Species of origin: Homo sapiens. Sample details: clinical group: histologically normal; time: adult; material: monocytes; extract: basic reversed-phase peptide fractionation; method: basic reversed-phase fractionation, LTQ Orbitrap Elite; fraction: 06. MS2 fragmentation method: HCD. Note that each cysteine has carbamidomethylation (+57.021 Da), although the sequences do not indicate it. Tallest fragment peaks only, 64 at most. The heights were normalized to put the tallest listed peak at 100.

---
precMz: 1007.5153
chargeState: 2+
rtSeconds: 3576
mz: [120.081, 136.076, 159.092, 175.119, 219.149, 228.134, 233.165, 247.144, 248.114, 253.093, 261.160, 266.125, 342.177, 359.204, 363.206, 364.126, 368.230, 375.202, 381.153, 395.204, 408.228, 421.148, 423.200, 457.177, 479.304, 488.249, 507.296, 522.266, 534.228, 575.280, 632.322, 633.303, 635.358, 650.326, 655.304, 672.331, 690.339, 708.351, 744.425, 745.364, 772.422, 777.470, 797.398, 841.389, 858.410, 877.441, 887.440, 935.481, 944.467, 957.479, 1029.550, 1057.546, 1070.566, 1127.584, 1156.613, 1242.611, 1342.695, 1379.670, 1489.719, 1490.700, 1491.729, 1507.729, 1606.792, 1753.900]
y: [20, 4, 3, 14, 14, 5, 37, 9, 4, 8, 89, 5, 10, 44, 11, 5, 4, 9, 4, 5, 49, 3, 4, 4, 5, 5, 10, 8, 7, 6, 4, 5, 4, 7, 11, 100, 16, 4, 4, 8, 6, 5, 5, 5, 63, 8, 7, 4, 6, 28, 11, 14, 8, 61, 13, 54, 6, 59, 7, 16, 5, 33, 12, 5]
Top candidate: FLFVQHDGLVWPSEPSR (prob. 99%)
Modified residues: none
Calculated monoisotopic mass: 2013.0108 Da
Intensity explained: 89%
Cleavages seen: 14 of 16
From protein: Arf-GAP with Rho-GAP domain, ANK repeat and PH domain-containing protein 1 (ARAP1, Q96P48)
Organism: Homo sapiens
Neutral mass: 2013.016 Da
Residues whose order the peaks leave open: F1-L2, P15-S16
What each peak is: 120.08 immonium F, 159.09 immonium W, 175.12 y1, 219.15 FV-28 internal, 228.13 VQ internal, 233.17 a2, 247.14 FV internal, 253.09 HD internal, 261.16 b2, 266.13 QH internal, 342.18 y3-17, 359.20 y3, 375.20 FVQ internal, 381.15 QHD internal, 408.23 b3, 423.20 HDGL internal, 479.30 a4, 488.25 y4, 507.30 b4, 575.28 y5, 635.36 b5, 655.30 y6-17, 672.33 y6, 690.34 y12(2+), 745.36 y13-18(2+), 841.39 y7-17, 858.41 y7, 877.44 y15(2+), 887.44 b7, 944.47 b8, 957.48 y8, 1029.55 a9, 1057.55 b9, 1070.57 y9, 1127.58 y10, 1156.61 b10, 1242.61 y11, 1342.70 b11, 1379.67 y12, 1489.72 y13-18, 1490.70 y13-17, 1507.73 y13, 1606.79 y14